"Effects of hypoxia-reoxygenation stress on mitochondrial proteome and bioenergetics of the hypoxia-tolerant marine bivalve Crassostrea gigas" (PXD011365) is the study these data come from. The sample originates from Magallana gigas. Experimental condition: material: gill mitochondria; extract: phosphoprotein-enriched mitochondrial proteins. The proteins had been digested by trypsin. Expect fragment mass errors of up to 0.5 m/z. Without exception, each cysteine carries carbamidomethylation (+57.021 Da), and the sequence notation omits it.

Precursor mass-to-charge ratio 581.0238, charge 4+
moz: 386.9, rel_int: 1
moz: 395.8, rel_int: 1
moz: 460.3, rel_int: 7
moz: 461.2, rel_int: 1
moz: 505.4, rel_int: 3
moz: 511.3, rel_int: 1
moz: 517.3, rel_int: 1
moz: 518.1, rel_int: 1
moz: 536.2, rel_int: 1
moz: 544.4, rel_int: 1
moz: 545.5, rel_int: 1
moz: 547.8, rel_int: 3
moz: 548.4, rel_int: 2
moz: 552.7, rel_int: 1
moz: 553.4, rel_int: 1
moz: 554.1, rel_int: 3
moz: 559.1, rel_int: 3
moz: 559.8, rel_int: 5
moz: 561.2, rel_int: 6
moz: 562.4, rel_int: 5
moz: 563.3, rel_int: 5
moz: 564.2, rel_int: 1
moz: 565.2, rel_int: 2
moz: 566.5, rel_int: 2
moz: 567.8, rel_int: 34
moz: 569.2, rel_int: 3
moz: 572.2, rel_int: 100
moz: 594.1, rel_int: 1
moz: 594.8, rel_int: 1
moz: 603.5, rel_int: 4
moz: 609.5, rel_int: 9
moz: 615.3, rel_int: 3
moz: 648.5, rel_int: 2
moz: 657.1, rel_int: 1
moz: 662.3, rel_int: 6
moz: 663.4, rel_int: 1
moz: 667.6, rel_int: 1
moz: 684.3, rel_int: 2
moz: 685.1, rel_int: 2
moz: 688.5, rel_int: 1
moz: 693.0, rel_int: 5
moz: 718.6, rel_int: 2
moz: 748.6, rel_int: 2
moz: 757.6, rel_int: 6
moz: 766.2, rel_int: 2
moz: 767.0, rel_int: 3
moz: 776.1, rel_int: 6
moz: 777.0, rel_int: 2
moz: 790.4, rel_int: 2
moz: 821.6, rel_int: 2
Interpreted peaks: y5 at 561.2, y15-H2O+++ at 567.8, y6 at 662.3, y6 isotope at 663.4
Best candidate: EETKDQEQKQSAEQTTPESK
Match confidence: highly likely
Modifications: none
Species: Magallana gigas